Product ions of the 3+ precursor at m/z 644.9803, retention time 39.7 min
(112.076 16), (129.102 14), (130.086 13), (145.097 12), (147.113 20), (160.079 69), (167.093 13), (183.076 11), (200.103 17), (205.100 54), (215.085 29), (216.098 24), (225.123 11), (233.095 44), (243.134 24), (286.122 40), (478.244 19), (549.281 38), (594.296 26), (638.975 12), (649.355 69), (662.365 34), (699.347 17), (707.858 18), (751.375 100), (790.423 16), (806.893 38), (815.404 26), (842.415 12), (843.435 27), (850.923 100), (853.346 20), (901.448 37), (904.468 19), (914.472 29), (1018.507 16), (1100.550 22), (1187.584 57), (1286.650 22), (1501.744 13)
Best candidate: MTAQSQVSWAH(cam)PEYIK (prob. 0.90)
PTMs: carbamidomethylation on H11; Explained intensity: 73%; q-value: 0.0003; Protein match: Zinc finger protein sdc-3 (sdc-3, P34706); Location: 1964-1979; Organism: Caenorhabditis elegans; Neutral mass: 1931.919 Da; Order taken from the database: P12-I15
Annotation: 850.92 y14^2+; 751.38 y12^2+; 649.36 y5; 1187.58 y9; 205.10 a2; 233.10 b2; 286.12 b3-H2O; 806.89 y13-NH3^2+; 901.45 y15^2+; 215.09 b2-H2O; 914.47 y7; 843.44 y6; 594.30 y9^2+; 815.40 y13^2+; 216.10 int(QS); 1286.65 y10; 1100.55 y8; 147.11 y1; 707.86 y11^2+; 200.10 int(AQ); 699.35 y11-NH3^2+; 129.10 y1-H2O; 1501.74 y12; 130.09 y1-NH3; 842.42 y14-NH3^2+; 638.98 p-H2O^3+

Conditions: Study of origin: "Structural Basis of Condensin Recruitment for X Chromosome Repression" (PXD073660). The biological source of the sample is Caenorhabditis elegans. The sample: treatment: BS3 cross-linking; dose: 0.5 mM BS3; extract: in-gel trypsin digest of cross-linked bands. Protease for the digest: trypsin. Instrument = Orbitrap Ascend.